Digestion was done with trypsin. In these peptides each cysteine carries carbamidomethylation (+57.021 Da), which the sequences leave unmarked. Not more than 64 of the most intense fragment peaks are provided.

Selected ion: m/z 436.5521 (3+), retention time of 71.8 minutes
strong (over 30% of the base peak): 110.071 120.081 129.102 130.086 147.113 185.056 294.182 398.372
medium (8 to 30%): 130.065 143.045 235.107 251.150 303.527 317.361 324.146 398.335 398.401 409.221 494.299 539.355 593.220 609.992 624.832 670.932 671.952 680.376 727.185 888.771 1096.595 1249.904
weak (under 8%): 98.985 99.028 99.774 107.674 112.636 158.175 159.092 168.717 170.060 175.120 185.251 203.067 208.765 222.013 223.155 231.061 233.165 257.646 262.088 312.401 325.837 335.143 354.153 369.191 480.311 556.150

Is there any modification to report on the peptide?
None to report.

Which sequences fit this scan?
  DDFLHWSLFK	99%

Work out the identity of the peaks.
110.071 is imm(H); 120.081 is imm(F); 129.102 is y1-H2O+; 130.086 is y1-NH3+; 147.113 is y1+; 159.092 is imm(W); 203.067 is a2+; 223.155 is int LH-CO; 231.061 is b2+; 251.150 is int LH; 294.182 is y2+; 324.146 is int HW; 409.221 is y6++; 494.299 is y4+; 680.376 is y5+

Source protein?
cystathionine beta-synthase (G4LXX5), residues 494 to 503.

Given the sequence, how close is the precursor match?
The theoretical value, m/z 436.5522, yields a relative error of -0.1 ppm.